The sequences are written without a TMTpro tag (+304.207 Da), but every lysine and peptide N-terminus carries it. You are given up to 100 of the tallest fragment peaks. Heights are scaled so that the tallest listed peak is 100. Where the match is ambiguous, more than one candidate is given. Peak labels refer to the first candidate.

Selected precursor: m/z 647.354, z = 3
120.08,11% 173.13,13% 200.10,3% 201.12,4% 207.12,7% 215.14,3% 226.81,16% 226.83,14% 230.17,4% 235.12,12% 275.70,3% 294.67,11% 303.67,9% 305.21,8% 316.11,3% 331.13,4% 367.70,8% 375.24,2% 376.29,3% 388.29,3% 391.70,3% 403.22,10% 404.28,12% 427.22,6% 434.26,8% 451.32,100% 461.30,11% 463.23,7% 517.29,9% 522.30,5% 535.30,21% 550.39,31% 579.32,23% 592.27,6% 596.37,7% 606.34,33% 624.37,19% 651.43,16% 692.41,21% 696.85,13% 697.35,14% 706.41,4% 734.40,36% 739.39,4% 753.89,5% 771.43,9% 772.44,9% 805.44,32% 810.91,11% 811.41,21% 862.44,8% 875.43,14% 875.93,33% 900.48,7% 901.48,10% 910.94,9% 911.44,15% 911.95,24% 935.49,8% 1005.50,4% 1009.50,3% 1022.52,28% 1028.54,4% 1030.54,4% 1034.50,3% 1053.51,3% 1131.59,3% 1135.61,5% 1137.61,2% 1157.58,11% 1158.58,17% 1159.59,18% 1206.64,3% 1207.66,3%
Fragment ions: y3+ 375.24, y4+ 522.30, y5+ 579.32, y6+ 692.41, y8+ 935.49, y9+ 1022.52, y10+ 1135.61, y11+ 1206.64, y14++ 753.89, b1+ 434.26, b2+ 535.30, b3+ 606.34, b4+ 734.40, b5+ 805.44, y9-NH3+ 1005.50, b2-H2O+ 517.29, a4+ 706.41, internal-SNE 331.13, imm(F) 120.08, whole tag 305.21
Candidates:
1. ETAQAISNELGFTVR [0.99]
PTMs: only the fixed ones; Elemental formula: C78[13C]7H139N21[15N]2O28; Calculated mass: 1939.0335 Da; Share of listed intensity explained: 31%; Bonds covered: 11 of 14
Likely interfering peptide: VGYFEQEPHLDEALTVK [z=4] - y1+ 451.32, b2+ 461.30, y2+ 550.39, b3+ 624.37, y3+ 651.43, b4+ 771.43, b5+ 900.48, b6+ 1028.54, b7+ 1157.58

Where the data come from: Protease used: trypsin. The data come from Orbitrap Fusion Lumos.